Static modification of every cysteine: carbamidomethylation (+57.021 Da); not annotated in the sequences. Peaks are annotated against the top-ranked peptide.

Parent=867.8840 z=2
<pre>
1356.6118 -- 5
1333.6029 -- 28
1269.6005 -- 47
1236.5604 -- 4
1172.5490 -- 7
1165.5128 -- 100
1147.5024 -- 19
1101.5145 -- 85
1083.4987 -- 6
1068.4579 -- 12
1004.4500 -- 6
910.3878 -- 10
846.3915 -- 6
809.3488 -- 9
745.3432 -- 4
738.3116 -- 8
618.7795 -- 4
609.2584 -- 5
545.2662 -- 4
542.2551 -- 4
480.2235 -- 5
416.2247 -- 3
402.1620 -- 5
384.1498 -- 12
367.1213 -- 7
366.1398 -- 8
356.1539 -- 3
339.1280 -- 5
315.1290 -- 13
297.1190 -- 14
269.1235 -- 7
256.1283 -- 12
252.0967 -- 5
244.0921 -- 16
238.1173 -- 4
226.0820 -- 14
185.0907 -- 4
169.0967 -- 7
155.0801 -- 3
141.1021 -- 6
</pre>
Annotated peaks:
1165.5128,y11
1101.5145,y11-CH4SO
1269.6005,y13-CH4SO
1333.6029,y13
1147.5024,y11-H2O
244.0921,b2
226.0820,b2-H2O
297.1190,b3-H2O
315.1290,b3
1068.4579,y10
256.1283,int(ASP)
384.1498,b4-H2O
910.3878,y8
809.3488,y7
738.3116,y6
1172.5490,y12-CH4SO
169.0967,int(PA)
846.3915,y8-CH4SO
141.1021,int(PA-CO)
402.1620,b4
480.2235,y4
609.2584,y5
545.2662,y5-CH4SO
238.1173,int(ASP-H2O)
618.7795,y12²⁺
745.3432,y7-CH4SO
185.0907,int(SP)
1236.5604,y12
155.0801,int(PG)
416.2247,y4-CH4SO
Best candidate: ENASPAPGTTAEEAM(ox)SR - secure
PTMs: oxidation on M15; Chemical formula: C68H111N21O30S; Calculated mass: 1733.7526 Da; Error: +0.5 ppm; Share of listed intensity explained: 89%; Bond coverage: 11 of 16; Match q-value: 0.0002; Measured neutral mass: 1733.753 Da; Order not shown by the fragments: E1-N2, G8-T9, A14-R17

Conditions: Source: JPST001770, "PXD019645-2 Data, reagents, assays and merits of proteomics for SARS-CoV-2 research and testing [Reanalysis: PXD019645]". Enzyme used for proteolysis: trypsin. The measurements were made on Orbitrap Fusion Lumos.